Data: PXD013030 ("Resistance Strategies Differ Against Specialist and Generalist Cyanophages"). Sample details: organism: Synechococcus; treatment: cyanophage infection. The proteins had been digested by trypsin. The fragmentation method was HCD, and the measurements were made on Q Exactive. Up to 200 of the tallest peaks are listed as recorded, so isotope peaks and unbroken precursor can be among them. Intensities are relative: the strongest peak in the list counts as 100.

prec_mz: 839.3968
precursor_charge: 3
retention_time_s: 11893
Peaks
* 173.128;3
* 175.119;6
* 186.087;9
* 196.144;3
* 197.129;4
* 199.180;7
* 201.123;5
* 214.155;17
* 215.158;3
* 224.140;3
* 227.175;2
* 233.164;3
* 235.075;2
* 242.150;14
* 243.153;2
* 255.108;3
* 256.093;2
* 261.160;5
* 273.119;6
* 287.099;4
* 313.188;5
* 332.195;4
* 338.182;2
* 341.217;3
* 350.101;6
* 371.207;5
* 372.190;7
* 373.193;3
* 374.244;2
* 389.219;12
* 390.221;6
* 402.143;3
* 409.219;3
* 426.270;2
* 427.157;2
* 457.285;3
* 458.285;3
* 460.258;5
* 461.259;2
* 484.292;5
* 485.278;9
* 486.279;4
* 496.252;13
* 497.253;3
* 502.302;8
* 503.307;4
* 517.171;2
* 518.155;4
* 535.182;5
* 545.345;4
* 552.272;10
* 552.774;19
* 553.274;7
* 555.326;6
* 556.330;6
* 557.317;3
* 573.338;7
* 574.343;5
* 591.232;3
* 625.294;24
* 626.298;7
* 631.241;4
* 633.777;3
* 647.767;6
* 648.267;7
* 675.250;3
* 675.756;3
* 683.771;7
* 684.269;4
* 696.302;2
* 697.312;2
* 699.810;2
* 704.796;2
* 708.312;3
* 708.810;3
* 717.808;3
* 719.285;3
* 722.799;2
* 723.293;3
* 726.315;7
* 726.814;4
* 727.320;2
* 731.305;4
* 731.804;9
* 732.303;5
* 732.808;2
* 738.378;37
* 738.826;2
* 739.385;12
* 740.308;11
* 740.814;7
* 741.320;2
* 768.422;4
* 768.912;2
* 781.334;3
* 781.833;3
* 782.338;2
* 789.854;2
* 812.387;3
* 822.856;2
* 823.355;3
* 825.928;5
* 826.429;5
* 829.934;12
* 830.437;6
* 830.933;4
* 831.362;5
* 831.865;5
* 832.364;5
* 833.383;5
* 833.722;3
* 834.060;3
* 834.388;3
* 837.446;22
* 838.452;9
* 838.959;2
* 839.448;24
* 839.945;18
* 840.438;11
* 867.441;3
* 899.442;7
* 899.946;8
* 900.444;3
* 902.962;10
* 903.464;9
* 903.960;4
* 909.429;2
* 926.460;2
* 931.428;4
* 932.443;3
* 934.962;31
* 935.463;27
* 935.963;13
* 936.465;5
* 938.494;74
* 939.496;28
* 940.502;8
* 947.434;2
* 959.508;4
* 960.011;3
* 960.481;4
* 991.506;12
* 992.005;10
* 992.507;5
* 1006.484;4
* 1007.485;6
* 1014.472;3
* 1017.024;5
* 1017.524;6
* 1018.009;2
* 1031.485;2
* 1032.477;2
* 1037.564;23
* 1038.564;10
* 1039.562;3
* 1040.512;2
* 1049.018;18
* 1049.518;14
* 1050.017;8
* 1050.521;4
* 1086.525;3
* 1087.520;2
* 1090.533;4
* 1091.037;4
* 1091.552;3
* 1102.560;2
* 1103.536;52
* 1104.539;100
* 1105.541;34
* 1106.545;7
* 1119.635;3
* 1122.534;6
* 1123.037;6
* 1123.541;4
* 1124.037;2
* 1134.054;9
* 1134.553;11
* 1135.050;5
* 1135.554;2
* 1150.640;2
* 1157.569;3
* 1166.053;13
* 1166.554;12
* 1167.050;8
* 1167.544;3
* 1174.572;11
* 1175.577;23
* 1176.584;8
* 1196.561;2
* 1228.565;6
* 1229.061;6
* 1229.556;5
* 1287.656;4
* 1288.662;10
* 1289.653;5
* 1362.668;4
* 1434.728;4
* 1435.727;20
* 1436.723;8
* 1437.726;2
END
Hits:
1. ANSM(+15.99)DIAM(+15.99)DRDNLVTVIESAYR 0.99
Modified residues: oxidation on M4 and oxidation on M8
Calculated mass: 2515.1683 Da
Cleavages seen: 17 of 21
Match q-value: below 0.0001
Measured neutral mass: 2515.169 Da
Peak identities:
VT-CO internal 173.13
y(1) 175.12
b(2) 186.09
VT internal 201.12
SM(+15.99) internal 235.08
b(3)-H2O 255.11
b(3)-NH3 256.09
b(3) 273.12
y(2) 338.18
SM(+15.99)D internal 350.10
b(4)-H2O 402.14
y(3) 409.22
y(4) 496.25
y(4) isotope 497.25
b(5)-H2O 517.17
b(5)-NH3 518.16
b(5) 535.18
y(5) 625.29
y(5) isotope 626.30
b(6)-NH3 631.24
b(6) 648.27
b(12)++ 683.77
b(12)++ isotope 684.27
b(13)-H2O++ 731.31
b(13)-NH3++ 731.80
b(13)-NH3++ isotope 732.30
b(13)-NH3++ 2nd isotope 732.81
y(6) 738.38
y(6) isotope 739.39
b(13)++ 740.31
b(13)++ isotope 740.81
b(13)++ 2nd isotope 741.32
b(14)-NH3++ 781.33
b(14)-NH3++ isotope 781.83
b(14)-NH3++ 2nd isotope 782.34
b(14)++ 789.85
y(14)++ 825.93
y(14)++ isotope 826.43
b(15)-H2O++ 831.36
b(15)-H2O++ isotope 831.87
b(15)-H2O++ 2nd isotope 832.36
y(7) 837.45
y(7) isotope 838.45
y(15)-CH4SO++ 867.44
y(15)++ 899.44
y(15)++ isotope 899.95
y(15)++ 2nd isotope 900.44
y(16)-CH4SO++ 902.96
y(16)-CH4SO++ isotope 903.46
y(16)-CH4SO++ 2nd isotope 903.96
y(16)++ 934.96
y(16)++ isotope 935.46
y(16)++ 2nd isotope 935.96
y(16)++ 3rd isotope 936.47
y(8) 938.49
y(8) isotope 939.50
y(8) 2nd isotope 940.50
y(17)-CH4SO++ 959.51
y(17)-CH4SO++ isotope 960.01
y(17)++ 991.51
y(17)++ isotope 992.01
y(17)++ 2nd isotope 992.51
y(18)-CH4SO++ 1017.02
y(18)-CH4SO++ isotope 1017.52
y(9) 1037.56
y(9) isotope 1038.56
y(9) 2nd isotope 1039.56
y(18)-NH3++ 1040.51
y(18)++ 1049.02
y(18)++ isotope 1049.52
y(18)++ 2nd isotope 1050.02
y(18)++ 3rd isotope 1050.52
y(19)-CH4SO++ 1090.53
y(19)-CH4SO++ isotope 1091.04
y(19)++ 1122.53
y(19)++ isotope 1123.04
y(19)++ 2nd isotope 1123.54
y(19)++ 3rd isotope 1124.04
y(20)-CH4SO++ 1134.05
y(20)-CH4SO++ isotope 1134.55
y(20)-CH4SO++ 2nd isotope 1135.05
y(20)-CH4SO++ 3rd isotope 1135.55
y(10) 1150.64
y(20)++ 1166.05
y(20)++ isotope 1166.55
y(20)++ 2nd isotope 1167.05
y(20)++ 3rd isotope 1167.54